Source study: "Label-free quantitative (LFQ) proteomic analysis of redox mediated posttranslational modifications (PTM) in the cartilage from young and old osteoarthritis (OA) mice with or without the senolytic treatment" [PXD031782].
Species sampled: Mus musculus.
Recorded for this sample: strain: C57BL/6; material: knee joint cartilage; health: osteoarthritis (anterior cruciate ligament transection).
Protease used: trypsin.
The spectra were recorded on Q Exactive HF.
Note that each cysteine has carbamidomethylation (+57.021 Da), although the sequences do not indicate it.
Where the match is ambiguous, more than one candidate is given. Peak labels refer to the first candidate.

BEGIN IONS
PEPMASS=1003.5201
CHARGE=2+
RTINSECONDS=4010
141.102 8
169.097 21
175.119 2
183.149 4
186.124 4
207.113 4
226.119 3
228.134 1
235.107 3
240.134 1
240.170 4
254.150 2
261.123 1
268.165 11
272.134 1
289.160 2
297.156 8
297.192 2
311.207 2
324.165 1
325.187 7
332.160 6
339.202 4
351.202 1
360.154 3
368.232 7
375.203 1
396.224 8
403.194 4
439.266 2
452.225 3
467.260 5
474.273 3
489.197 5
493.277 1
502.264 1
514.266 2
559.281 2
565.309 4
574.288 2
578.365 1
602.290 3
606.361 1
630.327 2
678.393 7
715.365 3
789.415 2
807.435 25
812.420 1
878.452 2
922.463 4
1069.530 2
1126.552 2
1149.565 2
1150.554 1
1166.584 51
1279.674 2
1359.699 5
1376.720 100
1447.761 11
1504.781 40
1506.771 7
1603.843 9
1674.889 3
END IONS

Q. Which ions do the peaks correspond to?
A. {"y1": 175.12, "y2": 289.16, "y3": 452.23, "y4": 565.31, "y5": 678.39, "y6": 807.44, "y7": 922.46, "y8": 1069.53, "y9": 1166.58, "y10": 1279.67, "y11": 1376.72, "y12": 1447.76, "y13": 1504.78, "y14": 1603.84, "y15": 1674.89, "b2": 235.11, "b3": 332.16, "b4": 403.19, "b5": 502.26, "b6": 559.28, "b7": 630.33, "y2-NH3": 272.13, "y9-NH3": 1149.57, "y11-NH3": 1359.70, "a2": 207.11, "a4": 375.20, "a5": 474.27, "int. PA-CO": 141.10, "int. PA": 169.10, "int. GAP": 226.12, "int. AVG": 228.13, "int. YP": 261.12, "int. PAV": 268.17, "int. PAVG": 325.19, "int. GAPI": 339.20, "int. PFD": 360.15, "int. PAVGA": 396.22, "int. PFDE": 489.20, "int. PAVGAP": 493.28, "int. PFDEIL": 715.37}

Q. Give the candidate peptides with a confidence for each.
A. AYPAVGAPIPFDEILYNR
Certainty: almost certain
Lower-ranked matches: none

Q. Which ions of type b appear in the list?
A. b2, b3, b4, b5, b6 and b7.